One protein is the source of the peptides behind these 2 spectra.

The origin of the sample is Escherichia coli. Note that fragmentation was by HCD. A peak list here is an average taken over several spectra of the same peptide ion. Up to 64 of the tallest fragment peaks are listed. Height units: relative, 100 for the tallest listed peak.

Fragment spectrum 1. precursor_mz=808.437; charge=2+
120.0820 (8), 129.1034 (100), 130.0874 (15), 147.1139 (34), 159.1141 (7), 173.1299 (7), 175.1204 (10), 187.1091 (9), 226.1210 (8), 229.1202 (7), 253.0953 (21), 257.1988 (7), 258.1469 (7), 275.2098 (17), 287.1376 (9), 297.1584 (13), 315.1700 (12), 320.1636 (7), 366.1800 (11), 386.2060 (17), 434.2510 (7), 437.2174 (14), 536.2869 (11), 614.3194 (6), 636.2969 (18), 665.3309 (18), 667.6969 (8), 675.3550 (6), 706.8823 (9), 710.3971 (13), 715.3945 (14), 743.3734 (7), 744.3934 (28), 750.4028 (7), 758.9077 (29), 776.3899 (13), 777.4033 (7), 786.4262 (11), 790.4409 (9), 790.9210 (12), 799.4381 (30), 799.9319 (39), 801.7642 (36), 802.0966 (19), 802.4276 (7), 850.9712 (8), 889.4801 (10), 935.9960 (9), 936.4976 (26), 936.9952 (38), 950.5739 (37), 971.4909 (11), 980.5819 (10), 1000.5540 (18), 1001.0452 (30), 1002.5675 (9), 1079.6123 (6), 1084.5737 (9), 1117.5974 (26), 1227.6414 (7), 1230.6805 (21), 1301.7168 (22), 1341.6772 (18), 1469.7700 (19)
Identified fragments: 129.1034 y1-H2O; 130.0874 y1-NH3; 147.1139 y1; 159.1141 a2; 187.1091 b2; 257.1988 y2-H2O; 275.2098 y2; 287.1376 internal SQA; 297.1584 b3-H2O; 315.1700 b3; 386.2060 b4; 434.2510 y7++; 636.2969 b6; 706.8823 y12-NH3++; 715.3945 y12++; 758.9077 y13++; 799.4381 p-H2O++; 799.9319 p-NH3++; 980.5819 y8; 1117.5974 y9; 1227.6414 b11; 1230.6805 y10; 1301.7168 y11; 1341.6772 b12; 1469.7700 b13
Candidate: VSQALDILTYTNKK, carrying a sodium ion in place of a proton (+21.982 Da) at an undetermined site
Estimated confidence: 0.99

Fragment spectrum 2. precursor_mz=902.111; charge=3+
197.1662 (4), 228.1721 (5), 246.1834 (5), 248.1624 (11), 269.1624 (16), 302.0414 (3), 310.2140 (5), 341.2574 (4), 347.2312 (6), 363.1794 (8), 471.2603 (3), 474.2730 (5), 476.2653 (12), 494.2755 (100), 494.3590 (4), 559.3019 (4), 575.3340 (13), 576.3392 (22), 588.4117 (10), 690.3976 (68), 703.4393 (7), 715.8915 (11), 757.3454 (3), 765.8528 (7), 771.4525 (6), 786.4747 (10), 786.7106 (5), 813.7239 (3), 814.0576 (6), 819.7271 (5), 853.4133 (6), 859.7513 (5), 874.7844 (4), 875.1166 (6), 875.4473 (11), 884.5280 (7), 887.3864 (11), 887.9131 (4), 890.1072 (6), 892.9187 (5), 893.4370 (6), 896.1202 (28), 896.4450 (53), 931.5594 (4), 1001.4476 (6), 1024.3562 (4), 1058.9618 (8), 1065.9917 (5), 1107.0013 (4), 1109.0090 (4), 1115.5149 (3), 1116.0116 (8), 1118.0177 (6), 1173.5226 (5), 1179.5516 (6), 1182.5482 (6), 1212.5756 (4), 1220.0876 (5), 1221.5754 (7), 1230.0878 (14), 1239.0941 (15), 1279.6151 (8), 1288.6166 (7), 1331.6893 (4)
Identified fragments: 228.1721 b2; 248.1624 y2; 341.2574 b3; 347.2312 y3; 559.3019 y10++; 588.4117 y5; 703.4393 y6; 757.3454 b14-NH3++; 765.8528 b14++; 887.3864 b17++; 896.1202 p-H2O+++; 896.4450 p-NH3+++; 931.5594 y8; 1001.4476 b19++; 1058.9618 b20++; 1065.9917 y20-NH3++; 1107.0013 b21-NH3++; 1109.0090 y21-H2O++; 1115.5149 b21++; 1116.0116 b21++ iso1; 1118.0177 y21++; 1173.5226 y22-H2O++; 1179.5516 b22++; 1182.5482 y22++; 1220.0876 b23-H2O++; 1230.0878 y23-H2O++; 1239.0941 y23++; 1279.6151 b24++; 1288.6166 y24++
Candidate: KVLESAIANAEHNDGADIDDLKVTK plus a potassium ion in place of a proton (+37.956 Da), site not determined
Estimated confidence: 0.99

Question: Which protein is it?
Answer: Large ribosomal subunit protein uL22 (rplV, P61175).

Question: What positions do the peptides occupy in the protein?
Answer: VSQALDILTYTNKK (29-42), KVLESAIANAEHNDGADIDDLKVTK (49-73).

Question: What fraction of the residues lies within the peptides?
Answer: Sequence coverage is 35% (39 of 110 residues).